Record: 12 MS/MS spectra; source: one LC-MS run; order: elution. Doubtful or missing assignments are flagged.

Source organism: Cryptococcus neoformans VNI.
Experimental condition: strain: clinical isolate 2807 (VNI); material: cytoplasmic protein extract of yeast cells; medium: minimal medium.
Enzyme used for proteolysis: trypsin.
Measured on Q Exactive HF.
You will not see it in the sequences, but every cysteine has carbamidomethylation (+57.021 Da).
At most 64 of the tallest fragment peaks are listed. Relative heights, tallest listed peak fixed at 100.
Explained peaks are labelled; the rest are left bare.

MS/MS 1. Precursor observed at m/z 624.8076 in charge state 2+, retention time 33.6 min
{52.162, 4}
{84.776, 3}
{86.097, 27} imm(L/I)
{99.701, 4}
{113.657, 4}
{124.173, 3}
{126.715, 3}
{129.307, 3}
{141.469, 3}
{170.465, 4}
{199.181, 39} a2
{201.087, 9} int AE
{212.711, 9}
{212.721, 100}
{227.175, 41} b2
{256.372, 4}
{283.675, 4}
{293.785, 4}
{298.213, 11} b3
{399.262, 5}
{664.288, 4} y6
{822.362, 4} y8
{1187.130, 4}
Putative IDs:
* ILAEGTTDTDGR [90%]
Mods: none | Explained intensity: 46% | Backbone bonds with an ion: 4 of 11

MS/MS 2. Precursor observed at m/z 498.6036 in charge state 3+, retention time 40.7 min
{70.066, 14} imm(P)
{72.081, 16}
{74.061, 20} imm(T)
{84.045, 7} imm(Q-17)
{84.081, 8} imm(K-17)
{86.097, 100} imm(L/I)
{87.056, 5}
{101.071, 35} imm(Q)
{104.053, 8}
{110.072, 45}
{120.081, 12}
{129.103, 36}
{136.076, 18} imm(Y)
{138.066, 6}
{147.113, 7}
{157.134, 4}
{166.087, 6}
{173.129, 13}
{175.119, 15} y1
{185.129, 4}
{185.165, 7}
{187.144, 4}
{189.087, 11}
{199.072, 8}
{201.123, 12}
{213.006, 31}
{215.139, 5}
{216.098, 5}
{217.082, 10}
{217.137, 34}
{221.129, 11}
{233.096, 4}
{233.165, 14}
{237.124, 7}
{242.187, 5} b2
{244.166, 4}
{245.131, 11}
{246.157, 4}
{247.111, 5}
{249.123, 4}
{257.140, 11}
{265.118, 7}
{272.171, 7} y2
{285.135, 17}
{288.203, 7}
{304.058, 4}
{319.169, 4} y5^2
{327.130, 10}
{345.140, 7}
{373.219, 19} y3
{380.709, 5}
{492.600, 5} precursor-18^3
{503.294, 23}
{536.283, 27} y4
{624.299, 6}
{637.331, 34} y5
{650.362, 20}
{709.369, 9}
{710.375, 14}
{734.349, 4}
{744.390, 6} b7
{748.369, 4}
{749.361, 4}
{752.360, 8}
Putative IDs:
* LKQDSTALTYTPR [99%]
Mods: none | Explained intensity: 39% | Backbone bonds with an ion: 7 of 12

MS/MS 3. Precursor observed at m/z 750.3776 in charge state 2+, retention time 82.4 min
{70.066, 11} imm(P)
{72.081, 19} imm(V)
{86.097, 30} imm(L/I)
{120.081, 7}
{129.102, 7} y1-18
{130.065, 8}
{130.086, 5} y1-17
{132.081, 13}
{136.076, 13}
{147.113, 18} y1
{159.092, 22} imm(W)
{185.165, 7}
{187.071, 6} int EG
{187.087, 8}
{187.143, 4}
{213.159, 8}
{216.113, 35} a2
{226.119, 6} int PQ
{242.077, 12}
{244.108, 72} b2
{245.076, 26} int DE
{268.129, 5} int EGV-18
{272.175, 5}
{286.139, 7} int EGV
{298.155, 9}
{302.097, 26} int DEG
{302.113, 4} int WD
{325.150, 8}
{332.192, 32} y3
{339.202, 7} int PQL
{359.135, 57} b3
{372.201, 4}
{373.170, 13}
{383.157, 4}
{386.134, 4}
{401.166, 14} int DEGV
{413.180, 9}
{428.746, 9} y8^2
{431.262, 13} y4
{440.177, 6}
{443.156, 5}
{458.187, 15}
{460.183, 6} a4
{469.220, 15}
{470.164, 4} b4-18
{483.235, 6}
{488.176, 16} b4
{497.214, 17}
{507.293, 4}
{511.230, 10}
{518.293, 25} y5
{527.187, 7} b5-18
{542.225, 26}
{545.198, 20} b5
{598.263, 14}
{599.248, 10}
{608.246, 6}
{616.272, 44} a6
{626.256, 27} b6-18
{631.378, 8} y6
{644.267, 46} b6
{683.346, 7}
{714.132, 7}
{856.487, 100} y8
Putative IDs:
* GWDEGVPQLSVGQK [99%]
Mods: none | Explained intensity: 72% | Backbone bonds with an ion: 10 of 13

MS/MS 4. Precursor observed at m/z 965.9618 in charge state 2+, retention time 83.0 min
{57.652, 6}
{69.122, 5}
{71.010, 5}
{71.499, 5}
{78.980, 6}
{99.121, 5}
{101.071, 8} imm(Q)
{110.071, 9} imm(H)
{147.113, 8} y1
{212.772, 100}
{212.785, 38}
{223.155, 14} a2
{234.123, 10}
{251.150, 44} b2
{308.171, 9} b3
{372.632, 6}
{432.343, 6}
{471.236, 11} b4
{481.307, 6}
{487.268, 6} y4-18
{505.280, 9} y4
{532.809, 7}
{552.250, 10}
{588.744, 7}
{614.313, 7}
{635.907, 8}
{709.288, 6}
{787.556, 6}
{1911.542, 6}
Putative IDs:
* LHGYGTNVEGPWDQVMK [90%]
Mods: none | Explained intensity: 32% | Backbone bonds with an ion: 5 of 16

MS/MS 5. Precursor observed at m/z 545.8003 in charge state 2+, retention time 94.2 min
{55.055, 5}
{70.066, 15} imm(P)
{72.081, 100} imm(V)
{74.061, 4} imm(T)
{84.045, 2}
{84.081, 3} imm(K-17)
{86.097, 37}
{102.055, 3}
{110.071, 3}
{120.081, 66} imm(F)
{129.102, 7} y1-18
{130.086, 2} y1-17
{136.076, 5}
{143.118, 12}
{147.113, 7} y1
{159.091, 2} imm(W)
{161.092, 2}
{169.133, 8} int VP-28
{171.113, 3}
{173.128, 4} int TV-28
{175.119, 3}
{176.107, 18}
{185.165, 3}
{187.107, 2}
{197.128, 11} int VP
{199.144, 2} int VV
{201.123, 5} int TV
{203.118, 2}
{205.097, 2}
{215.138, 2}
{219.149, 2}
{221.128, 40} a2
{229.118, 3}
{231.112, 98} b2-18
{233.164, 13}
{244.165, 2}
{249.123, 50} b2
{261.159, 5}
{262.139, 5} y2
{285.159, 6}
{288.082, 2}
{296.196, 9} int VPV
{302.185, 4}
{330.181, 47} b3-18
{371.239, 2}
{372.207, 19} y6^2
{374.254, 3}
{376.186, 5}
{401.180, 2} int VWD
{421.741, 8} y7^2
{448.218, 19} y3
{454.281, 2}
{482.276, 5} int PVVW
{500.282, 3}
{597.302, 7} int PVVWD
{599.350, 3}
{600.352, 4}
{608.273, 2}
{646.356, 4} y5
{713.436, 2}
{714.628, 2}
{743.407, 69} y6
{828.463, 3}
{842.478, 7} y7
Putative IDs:
* FTVPVVWDK [99%]
Mods: none | Explained intensity: 78% | Backbone bonds with an ion: 6 of 8

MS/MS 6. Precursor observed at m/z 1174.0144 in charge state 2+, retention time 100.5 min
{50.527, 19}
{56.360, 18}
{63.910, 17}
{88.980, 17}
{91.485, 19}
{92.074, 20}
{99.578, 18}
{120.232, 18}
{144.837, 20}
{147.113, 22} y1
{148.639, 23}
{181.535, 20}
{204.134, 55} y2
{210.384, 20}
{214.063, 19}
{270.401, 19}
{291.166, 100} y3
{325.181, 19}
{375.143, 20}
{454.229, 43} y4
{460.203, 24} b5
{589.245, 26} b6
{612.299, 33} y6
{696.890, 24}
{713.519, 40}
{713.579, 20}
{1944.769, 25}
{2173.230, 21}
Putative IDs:
* LGSSDEDGGEAIFGGIDDSAYSGK [90%]
Mods: none | Explained intensity: 41% | Backbone bonds with an ion: 7 of 23

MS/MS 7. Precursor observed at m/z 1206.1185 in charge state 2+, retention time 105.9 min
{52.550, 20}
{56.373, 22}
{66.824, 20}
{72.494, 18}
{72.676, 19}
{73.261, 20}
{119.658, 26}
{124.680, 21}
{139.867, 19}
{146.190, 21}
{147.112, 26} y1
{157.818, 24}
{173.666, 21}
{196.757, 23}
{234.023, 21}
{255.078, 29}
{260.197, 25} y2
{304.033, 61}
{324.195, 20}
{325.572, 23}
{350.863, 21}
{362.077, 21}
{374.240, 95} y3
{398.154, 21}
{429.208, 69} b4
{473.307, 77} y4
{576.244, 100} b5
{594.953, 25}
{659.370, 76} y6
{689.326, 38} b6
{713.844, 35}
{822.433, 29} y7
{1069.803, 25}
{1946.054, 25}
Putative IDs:
* ATQQM(+15.99)LNLVNPYVTYGEVNLK [90%]
Mods: oxidation on M5 | Explained intensity: 47% | Backbone bonds with an ion: 9 of 20

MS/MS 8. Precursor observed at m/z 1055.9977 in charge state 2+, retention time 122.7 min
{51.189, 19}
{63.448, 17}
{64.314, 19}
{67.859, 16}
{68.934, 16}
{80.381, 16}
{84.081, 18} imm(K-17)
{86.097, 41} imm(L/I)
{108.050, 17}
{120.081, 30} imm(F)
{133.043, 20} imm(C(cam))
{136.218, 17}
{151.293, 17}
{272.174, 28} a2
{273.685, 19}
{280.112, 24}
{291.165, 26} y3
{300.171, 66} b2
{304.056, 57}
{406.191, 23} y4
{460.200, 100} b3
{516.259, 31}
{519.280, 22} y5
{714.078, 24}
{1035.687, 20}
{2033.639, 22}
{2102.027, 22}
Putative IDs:
* IWCFGPDTTGPNVFLDGSK [90%]
Mods: only the fixed ones | Explained intensity: 50% | Backbone bonds with an ion: 5 of 18

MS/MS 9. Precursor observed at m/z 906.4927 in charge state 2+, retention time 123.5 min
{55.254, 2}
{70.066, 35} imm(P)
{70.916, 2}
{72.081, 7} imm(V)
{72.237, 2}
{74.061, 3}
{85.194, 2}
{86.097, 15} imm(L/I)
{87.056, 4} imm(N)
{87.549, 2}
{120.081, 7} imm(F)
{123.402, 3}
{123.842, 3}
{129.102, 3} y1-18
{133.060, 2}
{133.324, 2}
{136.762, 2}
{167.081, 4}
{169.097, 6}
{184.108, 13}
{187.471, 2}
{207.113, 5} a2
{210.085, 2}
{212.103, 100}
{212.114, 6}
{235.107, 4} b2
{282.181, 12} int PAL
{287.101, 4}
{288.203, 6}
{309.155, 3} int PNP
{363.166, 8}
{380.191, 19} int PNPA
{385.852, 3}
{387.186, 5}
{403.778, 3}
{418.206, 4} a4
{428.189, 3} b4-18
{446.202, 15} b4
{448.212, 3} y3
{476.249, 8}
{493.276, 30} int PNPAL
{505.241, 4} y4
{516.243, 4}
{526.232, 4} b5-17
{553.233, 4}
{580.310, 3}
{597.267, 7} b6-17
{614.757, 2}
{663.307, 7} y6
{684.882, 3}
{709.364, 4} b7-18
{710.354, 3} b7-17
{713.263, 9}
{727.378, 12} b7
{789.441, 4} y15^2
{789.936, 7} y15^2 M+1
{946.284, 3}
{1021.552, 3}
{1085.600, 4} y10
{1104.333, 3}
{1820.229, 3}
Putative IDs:
* FSPNPALPVIISAGWDK [90%]
Mods: none | Explained intensity: 49% | Backbone bonds with an ion: 6 of 16

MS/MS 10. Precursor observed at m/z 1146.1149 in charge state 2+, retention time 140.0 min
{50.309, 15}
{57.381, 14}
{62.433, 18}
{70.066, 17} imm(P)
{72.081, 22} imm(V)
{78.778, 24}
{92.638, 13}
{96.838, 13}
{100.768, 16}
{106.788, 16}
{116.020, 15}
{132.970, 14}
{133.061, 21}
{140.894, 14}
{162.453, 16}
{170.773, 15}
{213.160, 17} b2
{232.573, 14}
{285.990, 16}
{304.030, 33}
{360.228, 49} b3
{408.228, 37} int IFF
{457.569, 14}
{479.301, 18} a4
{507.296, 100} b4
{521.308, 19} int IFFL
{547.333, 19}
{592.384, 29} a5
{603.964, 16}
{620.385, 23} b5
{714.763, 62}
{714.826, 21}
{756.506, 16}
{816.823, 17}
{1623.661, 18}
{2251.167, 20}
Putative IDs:
* VIFFLPWQGNVIAGTTDSPTK [60%]
* something unlisted [40%]

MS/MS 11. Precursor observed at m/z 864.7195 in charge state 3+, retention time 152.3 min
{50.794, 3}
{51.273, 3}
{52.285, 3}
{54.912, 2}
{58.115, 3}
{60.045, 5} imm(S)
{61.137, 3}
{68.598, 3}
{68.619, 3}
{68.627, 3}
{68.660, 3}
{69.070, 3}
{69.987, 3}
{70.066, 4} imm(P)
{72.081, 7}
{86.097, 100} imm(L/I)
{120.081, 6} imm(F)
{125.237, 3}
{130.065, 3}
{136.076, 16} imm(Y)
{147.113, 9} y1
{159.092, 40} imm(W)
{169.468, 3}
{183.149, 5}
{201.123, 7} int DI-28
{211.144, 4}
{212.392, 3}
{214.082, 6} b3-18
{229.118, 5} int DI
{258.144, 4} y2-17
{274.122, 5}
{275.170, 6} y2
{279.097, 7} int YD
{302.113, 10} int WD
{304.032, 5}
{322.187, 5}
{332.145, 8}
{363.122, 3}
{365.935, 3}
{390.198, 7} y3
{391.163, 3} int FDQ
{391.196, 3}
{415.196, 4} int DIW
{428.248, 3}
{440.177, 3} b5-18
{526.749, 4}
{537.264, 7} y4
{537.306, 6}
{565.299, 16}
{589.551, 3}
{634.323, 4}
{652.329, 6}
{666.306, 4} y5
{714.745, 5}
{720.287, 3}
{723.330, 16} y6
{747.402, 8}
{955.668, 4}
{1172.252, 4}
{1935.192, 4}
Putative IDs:
* GSSPEGTGYDIYDIWDLGEFDQK [90%]
Mods: none | Explained intensity: 62% | Backbone bonds with an ion: 6 of 22

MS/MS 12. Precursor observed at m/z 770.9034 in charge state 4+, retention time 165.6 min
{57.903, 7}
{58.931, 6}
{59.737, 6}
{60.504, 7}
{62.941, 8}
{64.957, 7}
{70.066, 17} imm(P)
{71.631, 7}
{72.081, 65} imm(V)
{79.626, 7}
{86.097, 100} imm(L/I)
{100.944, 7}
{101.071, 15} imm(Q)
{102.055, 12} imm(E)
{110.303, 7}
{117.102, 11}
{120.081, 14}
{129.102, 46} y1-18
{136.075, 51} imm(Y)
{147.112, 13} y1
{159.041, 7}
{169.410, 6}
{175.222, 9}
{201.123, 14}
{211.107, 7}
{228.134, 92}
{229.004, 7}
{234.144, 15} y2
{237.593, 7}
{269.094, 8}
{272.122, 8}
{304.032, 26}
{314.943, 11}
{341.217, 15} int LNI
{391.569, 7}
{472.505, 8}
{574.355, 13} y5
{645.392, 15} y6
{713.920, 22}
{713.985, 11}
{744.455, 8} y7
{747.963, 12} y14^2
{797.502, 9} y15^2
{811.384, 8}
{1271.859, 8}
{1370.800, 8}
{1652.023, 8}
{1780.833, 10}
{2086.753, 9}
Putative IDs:
* YSKDESEYGNDAQVGLKPLIEVALNISK [90%]
Mods: none | Explained intensity: 51% | Backbone bonds with an ion: 7 of 27